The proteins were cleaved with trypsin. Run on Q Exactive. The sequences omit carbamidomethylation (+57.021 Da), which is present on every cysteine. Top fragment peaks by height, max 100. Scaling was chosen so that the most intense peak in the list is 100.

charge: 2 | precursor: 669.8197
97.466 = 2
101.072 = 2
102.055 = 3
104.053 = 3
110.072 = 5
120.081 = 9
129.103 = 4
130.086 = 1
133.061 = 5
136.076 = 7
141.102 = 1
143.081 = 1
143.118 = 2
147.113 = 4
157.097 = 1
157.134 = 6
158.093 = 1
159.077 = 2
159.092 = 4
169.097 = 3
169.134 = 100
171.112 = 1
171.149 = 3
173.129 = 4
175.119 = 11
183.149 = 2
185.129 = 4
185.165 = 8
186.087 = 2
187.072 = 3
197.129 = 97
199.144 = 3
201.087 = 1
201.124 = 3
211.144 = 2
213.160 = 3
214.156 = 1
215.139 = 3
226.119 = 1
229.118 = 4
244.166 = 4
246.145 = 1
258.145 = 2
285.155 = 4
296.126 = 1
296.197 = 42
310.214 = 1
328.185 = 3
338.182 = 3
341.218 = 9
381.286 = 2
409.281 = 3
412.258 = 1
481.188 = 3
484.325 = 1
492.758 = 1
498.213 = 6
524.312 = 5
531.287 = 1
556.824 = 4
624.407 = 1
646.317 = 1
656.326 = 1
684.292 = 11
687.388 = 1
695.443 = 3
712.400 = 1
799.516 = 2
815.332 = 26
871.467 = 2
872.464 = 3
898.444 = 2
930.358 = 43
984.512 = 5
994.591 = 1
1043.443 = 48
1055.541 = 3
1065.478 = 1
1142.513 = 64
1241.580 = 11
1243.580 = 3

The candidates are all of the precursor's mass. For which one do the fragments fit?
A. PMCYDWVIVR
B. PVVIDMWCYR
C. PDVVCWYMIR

Answer: B, PVVIDMWCYR.

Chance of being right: 0.99
Assignments:
- a2, 169.134
- b2, 197.129
- y8, 1142.513
- y7, 1043.443
- y6, 930.358
- b3, 296.197
- y5, 815.332
- y4, 684.292
- y9, 1241.580
- y1, 175.119
- internal-VI-28, 185.165
- imm. Y, 136.076
- y3, 498.213
- b5, 524.312
- imm. W, 159.092
- internal-ID, 229.118
- internal-VV-28, 171.149
- internal-VID, 328.185
- y3-17, 481.188
- imm. M, 104.053
- internal-VV, 199.144
- b4, 409.281
- y2, 338.182
- internal-VI, 213.160
- internal-ID-28, 201.124
- a4, 381.286
- y1-17, 158.093